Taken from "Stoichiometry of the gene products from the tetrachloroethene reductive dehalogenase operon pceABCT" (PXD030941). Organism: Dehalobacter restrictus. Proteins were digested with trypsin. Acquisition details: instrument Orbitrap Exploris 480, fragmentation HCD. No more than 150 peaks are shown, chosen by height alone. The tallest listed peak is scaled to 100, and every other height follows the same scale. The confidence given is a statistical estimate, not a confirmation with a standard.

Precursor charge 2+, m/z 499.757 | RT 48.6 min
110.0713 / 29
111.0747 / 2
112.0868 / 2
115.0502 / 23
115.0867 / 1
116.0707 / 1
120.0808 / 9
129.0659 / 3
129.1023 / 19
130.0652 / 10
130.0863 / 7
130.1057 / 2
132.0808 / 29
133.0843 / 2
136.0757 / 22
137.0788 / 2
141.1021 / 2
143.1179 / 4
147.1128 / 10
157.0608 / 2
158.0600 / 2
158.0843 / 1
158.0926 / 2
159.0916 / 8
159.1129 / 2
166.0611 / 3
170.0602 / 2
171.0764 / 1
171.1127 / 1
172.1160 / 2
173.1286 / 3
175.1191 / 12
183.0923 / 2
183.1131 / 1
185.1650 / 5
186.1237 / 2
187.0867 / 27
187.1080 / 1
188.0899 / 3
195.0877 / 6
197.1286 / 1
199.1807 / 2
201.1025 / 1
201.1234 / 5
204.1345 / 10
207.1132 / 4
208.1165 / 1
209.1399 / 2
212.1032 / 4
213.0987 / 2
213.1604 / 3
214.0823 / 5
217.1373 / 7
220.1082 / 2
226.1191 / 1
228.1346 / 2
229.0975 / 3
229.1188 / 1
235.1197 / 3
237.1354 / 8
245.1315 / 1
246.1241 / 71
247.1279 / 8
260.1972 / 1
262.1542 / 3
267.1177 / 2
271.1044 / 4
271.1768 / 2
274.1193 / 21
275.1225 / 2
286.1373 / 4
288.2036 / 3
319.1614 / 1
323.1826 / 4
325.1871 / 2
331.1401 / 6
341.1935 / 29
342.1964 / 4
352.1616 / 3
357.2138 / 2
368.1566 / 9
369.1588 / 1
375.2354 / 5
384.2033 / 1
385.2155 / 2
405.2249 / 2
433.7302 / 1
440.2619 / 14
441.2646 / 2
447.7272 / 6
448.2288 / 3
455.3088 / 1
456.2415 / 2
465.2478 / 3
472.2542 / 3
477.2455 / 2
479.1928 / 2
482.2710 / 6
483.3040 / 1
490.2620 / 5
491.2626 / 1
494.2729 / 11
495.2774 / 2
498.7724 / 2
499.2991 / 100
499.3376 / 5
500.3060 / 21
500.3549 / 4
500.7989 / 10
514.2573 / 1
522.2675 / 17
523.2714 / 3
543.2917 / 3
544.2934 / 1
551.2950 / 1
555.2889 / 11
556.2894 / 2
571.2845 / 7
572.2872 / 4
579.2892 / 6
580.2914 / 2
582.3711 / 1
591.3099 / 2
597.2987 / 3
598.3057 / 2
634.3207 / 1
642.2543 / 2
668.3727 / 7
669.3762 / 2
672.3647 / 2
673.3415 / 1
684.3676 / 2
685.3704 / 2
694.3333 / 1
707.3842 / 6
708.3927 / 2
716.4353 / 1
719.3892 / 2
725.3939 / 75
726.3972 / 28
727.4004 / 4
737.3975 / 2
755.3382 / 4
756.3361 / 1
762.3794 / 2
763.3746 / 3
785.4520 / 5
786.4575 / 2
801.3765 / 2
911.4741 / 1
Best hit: SWGLDVHGK
Estimated probability: 0.99
Mods: none; Calculated mass: 997.4981 Da; Explained intensity: 45%; Bond coverage: 8 of 8; Protein: Indolepyruvate oxidoreductase subunit IorA (iorA, A0A857DFS6); Position in protein: 290-298; Neutral mass: 997.499 Da
Peak labels: 147.1128 = y1 | 204.1345 = y2 | 341.1935 = y3 | 440.2619 = y4 | 555.2889 = y5 | 668.3727 = y6 | 725.3939 = y7 | 911.4741 = y8 | 456.2415 = y8^2+ | 274.1193 = b2 | 331.1401 = b3 | 129.1023 = y1-H2O | 130.0863 = y1-NH3 | 186.1237 = y2-H2O | 187.1080 = y2-NH3 | 323.1826 = y3-H2O | 707.3842 = y7-H2O | 447.7272 = y8-NH3^2+ | 246.1241 = a2 | 143.1179 = int(GL-CO) | 171.1127 = int(GL) | 195.0877 = int(HG) | 201.1234 = int(LD-CO) | 209.1399 = int(VH-CO) | 229.1188 = int(LD) | 237.1354 = int(VH) | 286.1373 = int(GLD) | 352.1616 = int(DVH) | 465.2478 = int(LDVH) | 110.0713 = imm. H | 159.0916 = imm. W | 111.0747 = imm. H iso1 | 130.1057 = y1-H2O iso1 | 247.1279 = a2 iso1 | 275.1225 = b2 iso1 | 342.1964 = y3 iso1 | 441.2646 = y4 iso1 | 448.2288 = y8-NH3^2+ iso1 | 556.2894 = y5 iso1 | 669.3762 = y6 iso1 | 708.3927 = y7-H2O iso1 | 726.3972 = y7 iso1 | 727.4004 = y7 iso2
Probably mixed in: MIIYC(+57.02)DGK, 2+, precursor 500.24. Ions: 245.1315 = b2 | 319.1614 = y3 | 479.1928 = y4 | 642.2543 = y5 | 755.3382 = y6